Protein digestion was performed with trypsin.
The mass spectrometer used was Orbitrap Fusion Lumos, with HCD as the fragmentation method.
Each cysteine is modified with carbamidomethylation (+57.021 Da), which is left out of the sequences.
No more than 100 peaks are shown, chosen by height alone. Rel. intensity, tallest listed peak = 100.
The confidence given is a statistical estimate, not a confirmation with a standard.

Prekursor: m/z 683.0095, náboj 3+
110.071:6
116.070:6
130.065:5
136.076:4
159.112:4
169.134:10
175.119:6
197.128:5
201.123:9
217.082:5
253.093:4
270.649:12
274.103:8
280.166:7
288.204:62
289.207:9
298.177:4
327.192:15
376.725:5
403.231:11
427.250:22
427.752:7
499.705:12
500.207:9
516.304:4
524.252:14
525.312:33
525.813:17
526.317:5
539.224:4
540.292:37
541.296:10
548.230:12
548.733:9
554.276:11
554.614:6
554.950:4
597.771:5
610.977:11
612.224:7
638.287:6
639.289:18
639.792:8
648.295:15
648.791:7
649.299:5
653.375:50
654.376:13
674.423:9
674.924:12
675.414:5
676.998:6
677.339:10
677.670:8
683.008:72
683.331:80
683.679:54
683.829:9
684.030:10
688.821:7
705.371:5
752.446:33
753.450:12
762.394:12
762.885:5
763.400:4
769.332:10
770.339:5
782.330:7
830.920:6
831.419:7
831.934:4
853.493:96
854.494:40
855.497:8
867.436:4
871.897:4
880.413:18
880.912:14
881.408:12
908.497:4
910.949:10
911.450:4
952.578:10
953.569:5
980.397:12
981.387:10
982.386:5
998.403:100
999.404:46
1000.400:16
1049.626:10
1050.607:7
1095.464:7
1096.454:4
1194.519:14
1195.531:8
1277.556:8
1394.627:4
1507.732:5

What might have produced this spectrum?
TDGLHNMGGDPVTVIHDIR
Assignment confidence: secure

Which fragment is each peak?
175.119 = y1, 288.204 = y2, 403.231 = y3, 540.292 = y4, 270.649 = y4^2, 653.375 = y5, 327.192 = y5^2, 752.446 = y6, 376.725 = y6^2, 853.493 = y7, 427.250 = y7^2, 952.578 = y8, 1049.626 = y9, 525.312 = y9^2, 705.371 = y13^2, 762.394 = y14^2, 830.920 = y15^2, 217.082 = b2, 274.103 = b3, 524.252 = b5, 638.287 = b6, 769.332 = b7, 998.403 = b10, 499.705 = b10^2, 1095.464 = b11, 548.230 = b11^2, 1194.519 = b12, 597.771 = b12^2, 648.295 = b13^2, 1394.627 = b14, 1507.732 = b15, 880.413 = b17^2, 516.304 = y9-H2O^2, 980.397 = b10-H2O, 981.387 = b10-NH3, 539.224 = b11-H2O^2, 1277.556 = b13-H2O, 639.289 = b13-H2O^2, 688.821 = b14-H2O^2, 871.897 = b17-NH3^2, 676.998 = precursor-H2O^3, 677.339 = precursor-NH3^3, 683.008 = precursor^3, 169.134 = internal-PV-CO, 197.128 = internal-PV, 201.123 = internal-VT, 253.093 = internal-HD, 280.166 = internal-PVT-H2O, 298.177 = internal-PVT, 110.071 = H immonium, 289.207 = y2 M+1, 427.752 = y7^2 M+1, 500.207 = b10^2 M+1, 525.813 = y9^2 M+1, 526.317 = y9^2 M+2, 541.296 = y4 M+1, 548.733 = b11^2 M+1, 639.792 = b13-H2O^2 M+1, 648.791 = b13^2 M+1, 654.376 = y5 M+1, 677.670 = precursor-NH3^3 M+1, 753.450 = y6 M+1, 770.339 = b7 M+1, 831.419 = y15^2 M+1, 854.494 = y7 M+1, 855.497 = y7 M+2, 880.912 = b17^2 M+1, 881.408 = b17^2 M+2, 982.386 = b10-NH3 M+1, 999.404 = b10 M+1, 1000.400 = b10 M+2, 1195.531 = b12 M+1

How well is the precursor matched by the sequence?
The m/z calculates to 683.0057, so the error is +5.6 ppm.